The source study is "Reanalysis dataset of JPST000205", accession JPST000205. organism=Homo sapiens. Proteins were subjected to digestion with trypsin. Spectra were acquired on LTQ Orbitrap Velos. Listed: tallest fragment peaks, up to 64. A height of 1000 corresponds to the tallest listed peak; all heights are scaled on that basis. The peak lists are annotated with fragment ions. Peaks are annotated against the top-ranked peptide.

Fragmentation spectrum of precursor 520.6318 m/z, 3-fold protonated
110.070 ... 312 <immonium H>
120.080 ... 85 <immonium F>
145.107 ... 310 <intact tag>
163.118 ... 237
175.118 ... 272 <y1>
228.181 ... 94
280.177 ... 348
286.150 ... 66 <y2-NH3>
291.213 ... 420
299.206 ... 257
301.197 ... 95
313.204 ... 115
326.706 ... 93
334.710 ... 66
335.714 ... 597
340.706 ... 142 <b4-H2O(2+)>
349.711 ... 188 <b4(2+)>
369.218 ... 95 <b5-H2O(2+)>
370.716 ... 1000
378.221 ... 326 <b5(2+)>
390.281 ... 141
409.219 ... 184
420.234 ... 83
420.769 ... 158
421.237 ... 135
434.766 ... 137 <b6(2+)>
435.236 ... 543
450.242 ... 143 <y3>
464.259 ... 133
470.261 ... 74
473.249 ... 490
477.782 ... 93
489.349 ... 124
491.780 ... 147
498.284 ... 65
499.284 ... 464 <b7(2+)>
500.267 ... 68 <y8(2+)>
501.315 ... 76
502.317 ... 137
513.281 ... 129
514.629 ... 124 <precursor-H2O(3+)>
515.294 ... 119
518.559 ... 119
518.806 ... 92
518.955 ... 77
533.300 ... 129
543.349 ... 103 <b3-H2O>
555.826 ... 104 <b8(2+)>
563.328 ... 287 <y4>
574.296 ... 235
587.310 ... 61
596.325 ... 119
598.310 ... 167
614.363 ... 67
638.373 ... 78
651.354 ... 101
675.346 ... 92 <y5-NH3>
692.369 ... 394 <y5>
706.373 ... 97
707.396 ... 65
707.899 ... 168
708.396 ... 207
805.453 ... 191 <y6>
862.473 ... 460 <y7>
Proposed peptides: {"(itraq4)-K(itraq4)GSHGLEIFQR": 0.99}
Mods: an iTRAQ 4-plex tag on the N-terminus and an iTRAQ 4-plex tag on K1 | Chemical formula: C64[13C]6H114N20[15N]2O18 | Theoretical neutral mass: 1558.8823 Da | Bond coverage: 7 of 10 | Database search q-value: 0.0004 | Observed mass: 1558.874 Da | Residues the ladder does not order: K1-S3, F9-Q10